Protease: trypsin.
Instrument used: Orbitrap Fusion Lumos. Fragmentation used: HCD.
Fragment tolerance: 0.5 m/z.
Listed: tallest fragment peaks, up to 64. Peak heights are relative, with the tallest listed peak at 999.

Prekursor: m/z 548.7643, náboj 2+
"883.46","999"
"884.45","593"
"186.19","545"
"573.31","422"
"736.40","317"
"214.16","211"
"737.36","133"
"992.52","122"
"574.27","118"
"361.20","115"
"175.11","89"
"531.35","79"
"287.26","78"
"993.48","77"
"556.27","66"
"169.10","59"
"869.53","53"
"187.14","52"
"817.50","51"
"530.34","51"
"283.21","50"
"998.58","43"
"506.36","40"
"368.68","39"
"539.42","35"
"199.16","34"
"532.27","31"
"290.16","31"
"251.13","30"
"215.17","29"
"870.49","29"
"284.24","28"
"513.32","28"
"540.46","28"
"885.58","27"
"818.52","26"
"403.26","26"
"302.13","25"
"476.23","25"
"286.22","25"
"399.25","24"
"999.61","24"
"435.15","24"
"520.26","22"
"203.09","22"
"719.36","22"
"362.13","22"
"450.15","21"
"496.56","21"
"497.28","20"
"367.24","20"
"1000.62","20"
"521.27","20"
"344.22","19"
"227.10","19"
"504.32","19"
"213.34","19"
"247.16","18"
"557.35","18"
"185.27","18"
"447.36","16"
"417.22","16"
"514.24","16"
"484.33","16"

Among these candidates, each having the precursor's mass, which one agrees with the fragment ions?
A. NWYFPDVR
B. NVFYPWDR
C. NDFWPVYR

B, i.e. NVFYPWDR. The number of matched b and y ions is 1 for A, 10 for B and 1 for C.

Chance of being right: 99%
Peak labels:
mz,ion
175.11,y1
186.19,a2
214.16,b2
287.26,y4(2+)
290.16,y2
344.22,b3-NH3
361.20,b3
362.13,b3 M+1
368.68,y5(2+)
476.23,y3
506.36,b4-H2O
556.27,y4-NH3
557.35,y4-NH3 M+1
573.31,y4
574.27,y4 M+1
719.36,y5-NH3
736.40,y5
737.36,y5 M+1
883.46,y6
884.45,y6 M+1